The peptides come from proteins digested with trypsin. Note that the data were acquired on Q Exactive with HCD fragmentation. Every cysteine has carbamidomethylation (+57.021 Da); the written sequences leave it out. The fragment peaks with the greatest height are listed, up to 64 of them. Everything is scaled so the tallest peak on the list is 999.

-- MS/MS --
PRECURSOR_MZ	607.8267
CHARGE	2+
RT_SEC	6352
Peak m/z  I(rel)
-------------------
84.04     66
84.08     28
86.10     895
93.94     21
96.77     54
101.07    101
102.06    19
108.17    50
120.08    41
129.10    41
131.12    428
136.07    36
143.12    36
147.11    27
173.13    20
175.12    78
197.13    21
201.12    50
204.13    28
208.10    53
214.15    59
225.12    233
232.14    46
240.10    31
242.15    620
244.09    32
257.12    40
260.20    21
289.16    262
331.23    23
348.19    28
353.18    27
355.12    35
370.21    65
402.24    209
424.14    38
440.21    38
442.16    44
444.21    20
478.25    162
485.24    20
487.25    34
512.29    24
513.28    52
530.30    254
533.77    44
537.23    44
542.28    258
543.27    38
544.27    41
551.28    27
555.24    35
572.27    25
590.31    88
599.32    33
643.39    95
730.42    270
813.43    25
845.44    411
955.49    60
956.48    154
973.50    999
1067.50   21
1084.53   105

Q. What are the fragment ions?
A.
175.12  y1
232.14  y2
289.16  y3
402.24  y4
530.30  y5
730.42  y7
845.44  y8
973.50  y9
487.25  y9++
551.28  y10++
242.15  b2
370.21  b3
485.24  b4
572.27  b5
513.28  y5-NH3
955.49  y9-H2O
956.48  y9-NH3
478.25  y9-H2O++
1084.53  y10-NH3
542.28  y10-H2O++
225.12  b2-NH3
353.18  b3-NH3
555.24  b5-NH3
214.15  a2
544.27  a5
173.13  int(SI-CO)
201.12  int(SI)
244.09  int(QD)
257.12  int(QQ)
444.21  int(QDSI)
84.04  Q-NH3 immonium
86.10  L/I immonium
101.07  Q immonium

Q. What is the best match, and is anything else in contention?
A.
1. LQQDSIQLGGR, 99%